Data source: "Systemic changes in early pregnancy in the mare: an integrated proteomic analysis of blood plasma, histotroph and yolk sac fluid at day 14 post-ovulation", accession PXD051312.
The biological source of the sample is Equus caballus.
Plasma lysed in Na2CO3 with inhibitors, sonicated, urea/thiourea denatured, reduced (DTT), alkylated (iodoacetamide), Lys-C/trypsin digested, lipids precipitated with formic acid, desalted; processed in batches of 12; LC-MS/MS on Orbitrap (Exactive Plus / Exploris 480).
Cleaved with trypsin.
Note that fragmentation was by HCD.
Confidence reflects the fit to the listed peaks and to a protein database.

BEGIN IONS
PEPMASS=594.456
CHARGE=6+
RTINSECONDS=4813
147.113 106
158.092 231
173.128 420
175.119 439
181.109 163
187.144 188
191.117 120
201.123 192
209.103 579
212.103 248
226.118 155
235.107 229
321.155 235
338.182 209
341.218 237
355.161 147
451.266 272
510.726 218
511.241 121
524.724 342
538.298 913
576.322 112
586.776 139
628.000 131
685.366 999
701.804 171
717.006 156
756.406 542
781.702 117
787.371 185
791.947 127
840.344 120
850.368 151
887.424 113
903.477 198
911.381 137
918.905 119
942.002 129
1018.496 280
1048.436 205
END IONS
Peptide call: HATKDDNEHPQEPAEHKIAPNLADFAFSLYR
Estimated confidence: 99%
Mods: none | Molecular formula: C158H233N45O50 | Explained intensity: 80% | Cleavages seen: 16 of 30 | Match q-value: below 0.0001 | Precursor neutral mass: 3560.692 Da
Interpreted peaks:
158.09  y(1)-17
173.13  internal-SL-28
175.12  y(1)
181.11  a(2)
201.12  internal-SL
209.10  b(2)
212.10  internal-PN
226.12  internal-PQ
235.11  internal-FS
321.16  y(2)-17
338.18  y(2)
355.16  internal-PQE
451.27  y(3)
524.72  b(9)^2
538.30  y(4)
685.37  y(5)
701.80  b(12)^2
717.01  b(19)^3
756.41  y(6)
787.37  b(21)^3
850.37  b(15)^2
903.48  y(7)
911.38  b(8)
918.91  b(16)^2
1018.50  y(8)
1048.44  b(9)